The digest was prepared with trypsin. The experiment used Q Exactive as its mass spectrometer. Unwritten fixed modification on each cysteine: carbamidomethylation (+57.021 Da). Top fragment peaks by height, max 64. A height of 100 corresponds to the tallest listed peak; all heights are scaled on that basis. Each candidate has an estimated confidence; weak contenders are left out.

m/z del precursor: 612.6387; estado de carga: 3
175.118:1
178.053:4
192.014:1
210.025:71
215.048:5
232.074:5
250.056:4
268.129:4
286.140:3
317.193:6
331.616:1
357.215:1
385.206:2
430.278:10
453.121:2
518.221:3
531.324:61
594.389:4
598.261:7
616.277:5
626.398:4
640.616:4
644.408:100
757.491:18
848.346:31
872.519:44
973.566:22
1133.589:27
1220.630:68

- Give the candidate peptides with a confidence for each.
  1. ACPSTVSCTDILTLAAR, probability 0.99

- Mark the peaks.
  175.118 y1+, 232.074 b2+, 268.129 PST-H2O internal, 286.140 PST internal, 317.193 y3+, 357.215 TLAA internal, 385.206 PSTV internal, 430.278 y4+, 531.324 y5+, 598.261 b6-H2O+, 616.277 b6+, 626.398 y6-H2O+, 644.408 y6+, 757.491 y7+, 872.519 y8+, 973.566 y9+, 1133.589 y10+, 1220.630 y11+

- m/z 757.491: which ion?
  You are looking at y7+ at m/z 757.491, which corresponds to the last 7 residues (ILTLAAR), charge 1+.

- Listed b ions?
  b2 and b6.